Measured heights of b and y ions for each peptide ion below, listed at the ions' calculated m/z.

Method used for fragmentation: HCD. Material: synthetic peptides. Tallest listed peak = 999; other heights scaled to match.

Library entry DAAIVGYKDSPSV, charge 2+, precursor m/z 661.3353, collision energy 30
	118.09|20 [y1]
	187.07|330 [b2]
	205.12|10 [y2]
	258.11|999 [b3]
	302.17|110 [y3]
	371.19|390 [b4]
	389.20|30 [y4]
	470.26|60 [b5]
	632.33|110 [y6]
	795.39|110 [y7]
	852.41|589 [y8]
	933.47|60 [b9]
	951.48|579 [y9]
	1020.50|80 [b10]
	1064.56|80 [y10]
	1135.60|20 [y11]

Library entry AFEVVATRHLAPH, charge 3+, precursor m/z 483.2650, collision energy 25
	156.08|50 [y1]
	219.11|310 [b2]
	253.13|260 [y2]
	324.17|60 [y3]
	348.16|140 [b3]
	416.23|40 [y7²⁺]
	437.25|20 [y4]
	447.22|50 [b4]
	451.75|160 [y8²⁺]
	501.29|400 [y9²⁺]
	506.27|20 [b9²⁺]
	550.82|450 [y10²⁺]
	574.31|20 [y5]
	598.33|20 [b11²⁺]
	615.34|999 [y11²⁺]
	617.33|20 [b6]
	688.88|100 [y12²⁺]
	902.50|20 [y8]
	1001.56|10 [y9]

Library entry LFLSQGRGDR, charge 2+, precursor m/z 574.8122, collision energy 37
	175.12|999 [y1]
	261.16|944 [b2]
	344.68|54 [y6²⁺]
	347.17|127 [y3]
	374.24|91 [b3]
	388.19|127 [y7²⁺]
	444.74|254 [y8²⁺]
	518.27|472 [y9²⁺]
	560.29|36 [y5]
	775.38|91 [y7]
	802.46|36 [b7]
	888.46|73 [y8]
	974.51|454 [b9]

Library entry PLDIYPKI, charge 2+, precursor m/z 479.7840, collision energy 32
	132.10|50 [y1]
	211.14|190 [b2]
	260.20|200 [y2]
	326.17|619 [b3]
	357.25|999 [y3]
	439.26|310 [b4]
	520.31|210 [y4]
	602.32|180 [b5]
	633.40|80 [y5]
	699.37|40 [b6]
	748.42|310 [y6]
	861.51|210 [y7]

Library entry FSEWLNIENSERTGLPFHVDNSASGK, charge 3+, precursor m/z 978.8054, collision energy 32
	147.11|100 [y1]
	204.13|130 [y2]
	235.11|250 [b2]
	291.17|270 [y3]
	362.20|100 [y4]
	364.15|380 [b3]
	449.24|150 [y5]
	457.72|180 [y9²⁺]
	531.25|60 [y10²⁺]
	550.23|230 [b4]
	563.28|400 [y6]
	579.78|320 [y11²⁺]
	636.32|50 [y12²⁺]
	663.31|150 [b5]
	678.31|470 [y7]
	777.37|430 [y8]
	793.41|80 [y15²⁺]
	857.93|40 [y16²⁺]
	890.44|80 [b7]
	901.45|100 [y17²⁺]
	914.43|290 [y9]
	958.47|240 [y18²⁺]
	1022.99|529 [y19²⁺]
	1061.50|100 [y10]
	1079.52|330 [b18²⁺]
	1129.06|120 [b19²⁺]
	1136.55|999 [y21²⁺]
	1158.55|629 [y11]
	1193.09|659 [y22²⁺]
	1286.13|240 [y23²⁺]
	1328.66|50 [y13]
	1350.65|110 [y24²⁺]
	1394.17|90 [y25²⁺]
	1394.65|110 [b25²⁺]
	1429.71|30 [y14]
	1776.86|70 [b15]

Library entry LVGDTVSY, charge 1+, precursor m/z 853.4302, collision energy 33
	182.08|90 [y1]
	213.16|999 [b2]
	269.11|709 [y2]
	270.18|240 [b3]
	368.18|70 [y3]
	385.21|669 [b4]
	486.26|929 [b5]
	585.32|210 [b6]
	641.28|50 [y6]
	672.36|110 [b7]
	740.35|70 [y7]

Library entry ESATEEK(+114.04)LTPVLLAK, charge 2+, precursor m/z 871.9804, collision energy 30
	147.11|220 [y1]
	217.08|80 [b2]
	218.15|529 [y2]
	288.12|80 [b3]
	331.23|430 [y3]
	389.17|120 [b4]
	444.32|360 [y4]
	518.21|110 [b5]
	548.86|70 [y9²⁺]
	600.79|30 [b10²⁺]
	613.38|110 [y10²⁺]
	640.44|989 [y6]
	647.25|70 [b6]
	650.32|50 [b11²⁺]
	677.90|80 [y11²⁺]
	728.42|280 [y12²⁺]
	741.49|999 [y7]
	763.94|200 [y13²⁺]
	807.46|120 [y14²⁺]
	854.57|839 [y8]
	889.39|190 [b7]
	1002.47|180 [b8]
	1096.71|599 [y9]
	1103.52|210 [b9]
	1225.75|460 [y10]
	1299.64|60 [b11]
	1354.79|250 [y11]
	1412.73|50 [b12]
	1455.84|70 [y12]
	1525.81|40 [b13]

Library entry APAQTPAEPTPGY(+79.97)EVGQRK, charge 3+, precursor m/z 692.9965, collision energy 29
	147.11|10 [y1]
	169.10|110 [b2]
	240.13|50 [b3]
	368.19|110 [b4]
	469.24|170 [b5]
	480.22|10 [y7²⁺]
	488.29|100 [y4]
	557.26|999 [y9²⁺]
	587.36|40 [y5]
	607.78|30 [y10²⁺]
	637.33|60 [b7]
	656.31|220 [y11²⁺]
	716.40|40 [y6]
	766.37|290 [b8]
	804.87|470 [y14²⁺]
	855.40|180 [y15²⁺]
	954.95|100 [y17²⁺]
	959.43|10 [y7]
	964.47|130 [b10]
	1016.46|70 [y8]
	1113.51|360 [y9]
	1214.56|20 [y10]
	1311.61|90 [y11]

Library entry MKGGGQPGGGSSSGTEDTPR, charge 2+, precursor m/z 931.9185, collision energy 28
	373.22|500 [y3]
	559.27|666 [b6]
	652.79|166 [y14²⁺]
	802.35|333 [y18²⁺]
	914.41|166 [b11]
	1304.57|999 [y14]